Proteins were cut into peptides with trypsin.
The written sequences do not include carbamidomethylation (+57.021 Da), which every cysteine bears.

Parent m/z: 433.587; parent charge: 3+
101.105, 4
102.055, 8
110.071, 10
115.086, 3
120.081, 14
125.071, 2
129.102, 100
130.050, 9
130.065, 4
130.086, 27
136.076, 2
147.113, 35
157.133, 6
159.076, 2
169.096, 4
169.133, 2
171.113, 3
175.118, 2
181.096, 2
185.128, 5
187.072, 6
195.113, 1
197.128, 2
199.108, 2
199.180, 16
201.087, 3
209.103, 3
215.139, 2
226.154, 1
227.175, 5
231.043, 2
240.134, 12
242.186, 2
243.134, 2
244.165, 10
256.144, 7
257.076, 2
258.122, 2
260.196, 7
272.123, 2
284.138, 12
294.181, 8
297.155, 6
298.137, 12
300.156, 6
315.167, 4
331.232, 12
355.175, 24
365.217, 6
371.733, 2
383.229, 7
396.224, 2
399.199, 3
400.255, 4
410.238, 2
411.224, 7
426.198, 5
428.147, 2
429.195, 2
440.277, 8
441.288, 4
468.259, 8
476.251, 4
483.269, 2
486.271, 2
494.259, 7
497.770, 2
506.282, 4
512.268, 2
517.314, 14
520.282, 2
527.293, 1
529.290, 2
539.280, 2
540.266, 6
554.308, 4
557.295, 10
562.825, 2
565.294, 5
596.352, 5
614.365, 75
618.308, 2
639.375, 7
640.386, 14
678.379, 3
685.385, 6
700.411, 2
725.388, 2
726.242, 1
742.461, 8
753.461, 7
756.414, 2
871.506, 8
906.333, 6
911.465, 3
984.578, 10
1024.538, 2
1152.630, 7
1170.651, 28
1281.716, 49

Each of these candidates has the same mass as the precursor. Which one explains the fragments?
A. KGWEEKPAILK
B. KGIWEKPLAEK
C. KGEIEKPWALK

Option C, KGEIEKPWALK. Matched fragment ions of the b and y series: 5 for A, 3 for B and 15 for C.

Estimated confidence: high, 99%
Marked peaks: 102.055 [Imm-E] | 129.102 [y1-H2O] | 130.086 [y1-NH3] | 147.113 [y1] | 169.096 [b2-NH3] | 242.186 [y2-H2O] | 260.196 [y2] | 297.155 [b3-H2O] | 298.137 [b3-NH3] | 300.156 [internal-GEI] | 315.167 [b3] | 331.232 [y3] | 355.175 [internal-PWA] | 371.733 [y6²⁺] | 410.238 [b4-H2O] | 411.224 [b4-NH3] | 429.195 [internal-GEIE] | 468.259 [internal-PWAL] | 476.251 [b8-NH3²⁺] | 483.269 [internal-KPWA] | 517.314 [y4] | 520.282 [b9²⁺] | 539.280 [b5-H2O] | 540.266 [b5-NH3] | 557.295 [b5] | 614.365 [y5] | 685.385 [b6] | 742.461 [y6] | 871.506 [y7] | 984.578 [y8] | 1152.630 [b10] | 1170.651 [y10]